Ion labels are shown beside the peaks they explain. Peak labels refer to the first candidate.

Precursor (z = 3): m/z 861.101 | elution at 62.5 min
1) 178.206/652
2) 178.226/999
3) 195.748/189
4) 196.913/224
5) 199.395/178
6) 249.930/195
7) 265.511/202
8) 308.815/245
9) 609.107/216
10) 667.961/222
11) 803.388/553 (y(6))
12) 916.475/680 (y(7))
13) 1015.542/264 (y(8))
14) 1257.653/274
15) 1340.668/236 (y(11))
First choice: VVNQGTGK(gg)DLDPNNVIIEQEER
How sure: low, 60%
Neutral mass: 2580.281 Da

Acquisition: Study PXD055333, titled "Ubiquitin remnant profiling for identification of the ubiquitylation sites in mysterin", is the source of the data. In terms of species, the sample is from Homo sapiens. Experimental condition: strain: HEK293T; material: cells; genotype: mysterin ATPase mutant (K2426A/K2775A) overexpression; extract: K-ε-GG ubiquitin remnant peptide enrichment. Peptides were produced with trypsin as the protease. Recorded with HCD fragmentation (instrument: Orbitrap Fusion Lumos).